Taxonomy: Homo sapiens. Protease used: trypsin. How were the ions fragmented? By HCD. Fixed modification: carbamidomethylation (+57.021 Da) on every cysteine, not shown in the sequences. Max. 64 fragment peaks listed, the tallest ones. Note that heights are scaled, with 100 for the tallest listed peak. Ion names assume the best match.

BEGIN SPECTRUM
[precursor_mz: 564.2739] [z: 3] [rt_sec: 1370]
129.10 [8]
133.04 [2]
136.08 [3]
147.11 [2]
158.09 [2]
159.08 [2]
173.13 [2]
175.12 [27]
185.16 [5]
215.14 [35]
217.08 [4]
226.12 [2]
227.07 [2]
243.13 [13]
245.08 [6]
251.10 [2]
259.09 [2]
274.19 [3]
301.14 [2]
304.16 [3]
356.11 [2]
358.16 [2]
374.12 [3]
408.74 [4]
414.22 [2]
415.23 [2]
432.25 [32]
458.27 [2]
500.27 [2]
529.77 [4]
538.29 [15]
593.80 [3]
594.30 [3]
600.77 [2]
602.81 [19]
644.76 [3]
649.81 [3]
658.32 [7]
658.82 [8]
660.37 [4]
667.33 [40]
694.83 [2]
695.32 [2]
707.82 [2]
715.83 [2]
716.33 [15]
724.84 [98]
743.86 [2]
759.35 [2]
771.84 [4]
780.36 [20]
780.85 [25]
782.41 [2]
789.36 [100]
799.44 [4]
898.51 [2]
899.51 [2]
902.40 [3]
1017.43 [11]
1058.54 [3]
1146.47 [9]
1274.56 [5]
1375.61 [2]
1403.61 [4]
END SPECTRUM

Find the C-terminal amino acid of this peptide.
Arginine (R).

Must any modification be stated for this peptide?
No, none to report.

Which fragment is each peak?
| m/z | ion |
|---|---|
| 789.36 | y12++ |
| 724.84 | y11++ |
| 667.33 | y10++ |
| 215.14 | a2+ |
| 432.25 | y3+ |
| 175.12 | y1+ |
| 780.85 | y12-NH3++ |
| 780.36 | y12-H2O++ |
| 602.81 | y9++ |
| 716.33 | y11-NH3++ |
| 538.29 | y8++ |
| 243.13 | b2+ |
| 658.82 | y10-NH3++ |
| 658.32 | y10-H2O++ |
| 245.08 | internal ED |
| 660.37 | y5+ |
| 217.08 | internal ED-CO |
| 529.77 | y8-NH3++ |
| 799.44 | y6-NH3+ |
| 408.74 | y6++ |
| 594.30 | y9-NH3++ |
| 1058.54 | y8-NH3+ |
| 374.12 | internal EDE |
| 304.16 | y2+ |
| 593.80 | y9-H2O++ |
| 227.07 | internal ED-H2O |
| 715.83 | y11-H2O++ |
| 899.51 | y7-NH3+ isotope |
| 356.11 | internal EDE-H2O |
| 898.51 | y7-NH3+ |
| 358.16 | b3+ |
| 415.23 | y3-NH3+ |
| 133.04 | Imm-C(cam) |
| 458.27 | y7++ |
| 259.09 | internal EE |
| 158.09 | y1-NH3+ |

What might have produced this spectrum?
IEDEECVRLDKER
Certainty: 99%

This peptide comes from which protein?
Parafibromin (CDC73, Q6P1J9), residues 140 to 152.

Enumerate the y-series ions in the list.
y1, y2, y3, y5, y6, y7, y8, y9, y10, y11 and y12.